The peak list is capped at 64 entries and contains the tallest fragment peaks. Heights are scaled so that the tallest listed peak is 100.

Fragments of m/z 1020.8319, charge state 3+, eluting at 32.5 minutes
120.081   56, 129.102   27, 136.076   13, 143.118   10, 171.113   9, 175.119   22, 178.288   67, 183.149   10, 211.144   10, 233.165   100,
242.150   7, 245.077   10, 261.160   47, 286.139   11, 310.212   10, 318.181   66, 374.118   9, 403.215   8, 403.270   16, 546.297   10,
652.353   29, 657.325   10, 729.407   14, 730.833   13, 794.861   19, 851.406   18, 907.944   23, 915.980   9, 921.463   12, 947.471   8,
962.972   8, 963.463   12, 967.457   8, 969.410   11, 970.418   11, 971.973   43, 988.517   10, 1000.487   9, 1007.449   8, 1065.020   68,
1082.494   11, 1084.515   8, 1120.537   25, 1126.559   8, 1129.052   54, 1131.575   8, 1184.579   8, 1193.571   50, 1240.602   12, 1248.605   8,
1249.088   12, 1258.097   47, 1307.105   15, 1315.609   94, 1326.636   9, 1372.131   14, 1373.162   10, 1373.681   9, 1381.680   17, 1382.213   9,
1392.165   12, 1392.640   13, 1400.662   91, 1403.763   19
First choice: FLGLDEEQSVQLLQC(cam)YLQEDYRGTR
Certainty: very high, 99%
Formula: C133H206N36O45S
Calculated mass: 3059.4658 Da
Bond coverage: 14 of 24
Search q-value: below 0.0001
Organism: Mus musculus
Order not shown by the fragments: F1-L2, S9-V10, C15-D20, Y21-T24
Labelled peaks:
120.081 Imm-F
136.076 Imm-Y
143.118 int LG-28
171.113 int LG
175.119 y1
233.165 a2
242.150 int QL
245.077 int DE
261.160 b2
286.139 int GLD
318.181 b3
374.118 int DEE
546.297 b5
652.353 y5
657.325 b6-18
730.833 y11^2+
794.861 y12^2+
851.406 y13^2+
907.944 y14^2+
962.972 y15-18^2+
963.463 y15-17^2+
971.973 y15^2+
1007.449 y8-17
1065.020 y17^2+
1120.537 y9-17
1129.052 y18^2+
1184.579 y19-18^2+
1193.571 y19^2+
1249.088 y20-18^2+
1258.097 y20^2+
1307.105 y21-17^2+
1315.609 y21^2+
1400.662 y23^2+

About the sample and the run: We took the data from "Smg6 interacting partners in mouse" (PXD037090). The analysed material came from Mus musculus. The sample: material: chromatoid body from testis; genotype: control (Smg6 floxed, Ngn3-Cre negative); extract: DDX4 immunoprecipitation (chromatoid body isolation). Protease used: trypsin. MS instrument: LTQ Orbitrap Elite | fragmentation: HCD.